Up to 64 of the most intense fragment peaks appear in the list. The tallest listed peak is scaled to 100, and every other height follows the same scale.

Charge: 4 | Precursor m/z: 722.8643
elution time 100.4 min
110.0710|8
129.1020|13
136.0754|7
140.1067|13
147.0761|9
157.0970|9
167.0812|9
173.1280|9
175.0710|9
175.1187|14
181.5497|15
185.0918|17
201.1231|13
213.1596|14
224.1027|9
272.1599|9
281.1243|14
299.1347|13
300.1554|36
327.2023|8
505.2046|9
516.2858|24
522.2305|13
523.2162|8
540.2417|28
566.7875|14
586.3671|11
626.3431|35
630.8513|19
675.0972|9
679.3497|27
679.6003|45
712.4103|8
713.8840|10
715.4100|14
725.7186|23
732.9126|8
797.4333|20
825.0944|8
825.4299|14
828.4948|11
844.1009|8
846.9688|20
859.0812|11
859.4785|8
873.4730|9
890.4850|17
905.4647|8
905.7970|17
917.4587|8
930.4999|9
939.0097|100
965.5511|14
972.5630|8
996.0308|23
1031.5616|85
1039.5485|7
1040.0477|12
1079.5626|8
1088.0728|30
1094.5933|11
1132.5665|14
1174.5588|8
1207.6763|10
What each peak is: 175.1187 y1 +R, 586.3671 y4 +K[+56.0262]QV, 715.4100 y5 +E, 828.4948 y6 +L, 965.5511 y7 +H, 1094.5933 y8 +E, 1207.6763 y9 +L, 732.9126 y11²⁺ +EK, 797.4333 y12²⁺ +E, 846.9688 y13²⁺ +V, 890.4850 y14²⁺ +S, 939.0097 y15²⁺ +P, 626.3431 y15³⁺, 996.0308 y16²⁺ +N, 1039.5485 y17²⁺ +S, 1088.0728 y18²⁺ +P, 725.7186 y18³⁺, 825.0944 y21³⁺ +PSN, 844.1009 y22³⁺ +G, 679.3497 y24⁴⁺ +PS, 175.0710 b2 +SS, 930.4999 y15-NH3²⁺, 1079.5626 y18-NH3²⁺, 147.0761 a2, 157.0970 int. SP-CO, 167.0812 int. SP-H2O, 185.0918 int. SP, 281.1243 int. PSN-H2O, 299.1347 int. PSN, 540.2417 int. PSGPSN, 110.0710 immonium H, 679.6003 y24⁴⁺+i, 825.4299 y21³⁺+i, 1040.0477 y17²⁺+i
Call: SSPSGPSNPSNPSVEEKLEHLEK[+56.0262]QVR, 90%
Mods: propionylation on K23; Elemental formula: C122H198N36O45; Calculated mass: 2887.4312 Da; Precursor mass error: -1.1 ppm; Matched intensity: 59%; Bond coverage: 18 of 25; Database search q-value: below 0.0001; Protein: BRI3-binding protein (BRI3BP, Q8WY22); Position in protein: 207-232; Neutral mass: 2887.428 Da; Residues the ladder does not order: P3-S4, P6-N8, E16-K17, K23-V25

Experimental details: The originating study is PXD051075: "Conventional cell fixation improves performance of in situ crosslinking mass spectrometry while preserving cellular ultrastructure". The study covers Escherichia coli and Homo sapiens. Protein cleavage by trypsin. Instrument and fragmentation method: Orbitrap Eclipse, HCD.